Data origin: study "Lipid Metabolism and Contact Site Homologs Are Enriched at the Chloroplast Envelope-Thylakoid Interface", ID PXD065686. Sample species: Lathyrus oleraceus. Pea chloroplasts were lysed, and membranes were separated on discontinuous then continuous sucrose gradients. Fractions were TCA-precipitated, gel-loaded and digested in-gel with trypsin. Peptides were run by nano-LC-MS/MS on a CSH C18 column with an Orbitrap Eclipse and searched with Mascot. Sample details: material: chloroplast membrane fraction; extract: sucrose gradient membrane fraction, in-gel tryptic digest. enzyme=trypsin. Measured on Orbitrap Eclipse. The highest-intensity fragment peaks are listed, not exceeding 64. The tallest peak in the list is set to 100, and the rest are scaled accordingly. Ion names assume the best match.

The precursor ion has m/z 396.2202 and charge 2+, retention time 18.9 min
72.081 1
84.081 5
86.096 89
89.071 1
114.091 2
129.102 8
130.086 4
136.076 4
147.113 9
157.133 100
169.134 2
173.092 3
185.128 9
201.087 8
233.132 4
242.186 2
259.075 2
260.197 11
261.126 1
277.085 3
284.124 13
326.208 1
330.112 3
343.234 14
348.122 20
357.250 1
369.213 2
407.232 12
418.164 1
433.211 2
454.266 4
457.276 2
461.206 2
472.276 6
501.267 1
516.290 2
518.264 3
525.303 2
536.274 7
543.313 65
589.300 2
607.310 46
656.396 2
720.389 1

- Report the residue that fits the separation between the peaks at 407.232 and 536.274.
  Subtraction gives 129.042, which matches the residue mass of glutamate (E) (129.043).

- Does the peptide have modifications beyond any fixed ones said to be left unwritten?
  Yes. Modification(s): oxidation on M5.

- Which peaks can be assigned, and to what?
  147.113 = y1, 260.197 = y2, 407.232 = y3, 536.274 = y4, 607.310 = y5, 720.389 = y6, 185.128 = b2, 129.102 = y1-H2O, 130.086 = y1-NH3, 242.186 = y2-H2O, 343.234 = y3-CH4SO, 472.276 = y4-CH4SO, 518.264 = y4-H2O, 543.313 = y5-CH4SO, 589.300 = y5-H2O, 656.396 = y6-CH4SO, 157.133 = a2, 173.092 = int AE-CO, 201.087 = int AE, 233.132 = int M(ox)L-CO, 259.075 = int EM(ox)-H2O, 261.126 = int M(ox)L, 277.085 = int EM(ox), 330.112 = int AEM(ox)-H2O, 348.122 = int AEM(ox), 461.206 = int IAEM(ox), 84.081 = immonium K-NH3, 86.096 = immonium L/I

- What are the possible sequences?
  1. AIAEM(ox)LK, 0.99